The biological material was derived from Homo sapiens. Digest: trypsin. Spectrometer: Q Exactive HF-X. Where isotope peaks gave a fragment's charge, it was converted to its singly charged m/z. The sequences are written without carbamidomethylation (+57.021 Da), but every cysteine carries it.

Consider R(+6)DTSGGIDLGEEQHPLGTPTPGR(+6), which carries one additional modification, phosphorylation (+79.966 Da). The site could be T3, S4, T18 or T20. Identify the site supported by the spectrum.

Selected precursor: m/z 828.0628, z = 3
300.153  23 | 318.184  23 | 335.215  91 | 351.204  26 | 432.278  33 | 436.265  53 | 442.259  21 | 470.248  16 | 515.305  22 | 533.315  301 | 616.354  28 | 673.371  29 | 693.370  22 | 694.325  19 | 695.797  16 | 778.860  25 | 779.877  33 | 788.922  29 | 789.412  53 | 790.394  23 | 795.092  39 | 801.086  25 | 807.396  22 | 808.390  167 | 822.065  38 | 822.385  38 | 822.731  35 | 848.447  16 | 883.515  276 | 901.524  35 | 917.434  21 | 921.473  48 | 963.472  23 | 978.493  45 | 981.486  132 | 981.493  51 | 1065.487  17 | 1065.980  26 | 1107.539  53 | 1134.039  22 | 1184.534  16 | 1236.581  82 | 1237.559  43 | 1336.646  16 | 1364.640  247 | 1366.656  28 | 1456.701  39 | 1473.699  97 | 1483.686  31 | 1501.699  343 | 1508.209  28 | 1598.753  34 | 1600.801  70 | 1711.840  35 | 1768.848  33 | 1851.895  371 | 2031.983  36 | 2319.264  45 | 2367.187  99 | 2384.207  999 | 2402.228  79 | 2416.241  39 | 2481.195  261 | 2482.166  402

Modification at T18 explains y4 at 436.265 and y5 at 533.315; modification at T20 does not. Take b8 at 808.390, b13 at 1364.640 and b14 at 1501.699: this evidence fits T18 and not S4. The modification must be on T18, not on T3, to fit b8 at 808.390, b13 at 1364.640 and b14 at 1501.699. Site = T18; peptide = R(+6)DTSGGIDLGEEQHPLGT(ph)PTPGR(+6).

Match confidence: near certain, 99%
Ion assignments: prec = 2482.166 | b18-98 = 1851.895 | b14 = 1501.699 | y5 = 533.315 | y9-98 = 883.515 | b13 = 1364.640 | b8 = 808.390 | y9 = 981.486 | a14 = 1473.699 | y3 = 335.215 | b12 = 1236.581 | y4 = 436.265 | b11 = 1107.539 | b9 = 921.473 | b10 = 978.493 | prec-17^3 = 822.385 | prec-18^3 = 822.065 | b16 = 1711.840 | b15 = 1598.753 | b17 = 1768.848 | b14-18 = 1483.686 | y7-98 = 673.371 | y15-98^2 = 788.922 | y6-98 = 616.354 | a3 = 351.204 | b20-17^2 = 1065.980 | y9-18 = 963.472 | y3-17 = 318.184 | y5-18 = 515.305 | b7 = 693.370 | y9-98^2 = 442.259 | b20-18^2 = 1065.487 | a13 = 1336.646